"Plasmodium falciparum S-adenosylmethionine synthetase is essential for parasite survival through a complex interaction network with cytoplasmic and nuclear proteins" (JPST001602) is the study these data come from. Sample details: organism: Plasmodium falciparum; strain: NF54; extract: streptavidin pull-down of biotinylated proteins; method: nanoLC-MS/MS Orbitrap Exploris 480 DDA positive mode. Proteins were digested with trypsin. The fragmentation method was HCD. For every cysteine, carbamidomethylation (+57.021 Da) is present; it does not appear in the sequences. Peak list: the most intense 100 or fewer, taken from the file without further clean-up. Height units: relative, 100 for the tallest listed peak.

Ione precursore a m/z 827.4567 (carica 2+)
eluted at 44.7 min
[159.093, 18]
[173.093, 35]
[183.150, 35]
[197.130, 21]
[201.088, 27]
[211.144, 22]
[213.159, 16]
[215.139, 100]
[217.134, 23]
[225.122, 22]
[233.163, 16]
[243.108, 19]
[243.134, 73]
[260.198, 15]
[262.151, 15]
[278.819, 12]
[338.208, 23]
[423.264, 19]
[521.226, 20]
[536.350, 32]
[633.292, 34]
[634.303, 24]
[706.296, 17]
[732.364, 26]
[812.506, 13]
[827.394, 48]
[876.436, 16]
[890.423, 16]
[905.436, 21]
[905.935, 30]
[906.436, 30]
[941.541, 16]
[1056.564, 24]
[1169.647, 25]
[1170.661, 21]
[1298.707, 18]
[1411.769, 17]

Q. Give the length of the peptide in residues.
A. Residue count: 13.

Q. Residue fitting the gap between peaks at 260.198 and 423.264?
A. Taking the difference yields 163.066, in agreement with tyrosine (Y), residue mass 163.063.

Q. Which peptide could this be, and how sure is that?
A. EILELDEYILYLK
Confidence: 0.99
Close rivals: -

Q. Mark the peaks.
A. 260.198 [y2], 423.264 [y3], 536.350 [y4], 812.506 [y6], 941.541 [y7], 1056.564 [y8], 1169.647 [y9], 1298.707 [y10], 1411.769 [y11], 243.134 [b2], 225.122 [b2-H2O], 338.208 [b3-H2O], 215.139 [a2], 521.226 [int. LDEY], 1170.661 [y9 M+1]